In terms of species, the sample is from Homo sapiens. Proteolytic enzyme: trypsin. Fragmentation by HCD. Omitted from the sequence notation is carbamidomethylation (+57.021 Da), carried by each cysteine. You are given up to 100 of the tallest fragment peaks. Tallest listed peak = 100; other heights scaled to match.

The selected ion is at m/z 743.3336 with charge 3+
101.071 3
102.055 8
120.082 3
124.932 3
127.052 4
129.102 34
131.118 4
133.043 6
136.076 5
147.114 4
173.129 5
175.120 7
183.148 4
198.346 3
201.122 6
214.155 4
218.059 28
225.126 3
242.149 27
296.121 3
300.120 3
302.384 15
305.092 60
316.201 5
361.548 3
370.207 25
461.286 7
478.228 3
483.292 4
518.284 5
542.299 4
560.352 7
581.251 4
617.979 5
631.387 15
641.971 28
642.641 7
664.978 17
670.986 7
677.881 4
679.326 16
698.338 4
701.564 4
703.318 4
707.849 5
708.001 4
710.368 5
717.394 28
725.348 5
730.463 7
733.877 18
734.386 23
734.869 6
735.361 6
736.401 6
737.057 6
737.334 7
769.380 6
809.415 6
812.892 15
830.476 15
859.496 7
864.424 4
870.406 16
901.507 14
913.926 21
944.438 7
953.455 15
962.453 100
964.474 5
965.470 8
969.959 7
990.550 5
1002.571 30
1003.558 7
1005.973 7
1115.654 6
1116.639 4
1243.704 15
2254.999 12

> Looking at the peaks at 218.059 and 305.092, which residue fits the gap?
Here the gap is 87.033, a match for serine (S) with its residue mass of 87.032.

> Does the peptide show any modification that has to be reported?
Nope.

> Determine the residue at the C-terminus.
That is arginine (R).

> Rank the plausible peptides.
CGSPSDSSTTEEMEVAVSKAR
Assignment confidence: 0.99

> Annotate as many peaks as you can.
175.120  y1
461.286  y4
560.352  y5
631.387  y6
316.201  y6++
730.463  y7
859.496  y8
990.550  y9
769.380  y14++
812.892  y15++
870.406  y16++
913.926  y17++
962.453  y18++
641.971  y18+++
1005.973  y19++
670.986  y19+++
218.059  b2
305.092  b3
953.455  y18-H2O++
133.043  a1
737.334  parent-H2O+++
300.120  int(PSD)
102.055  imm(E)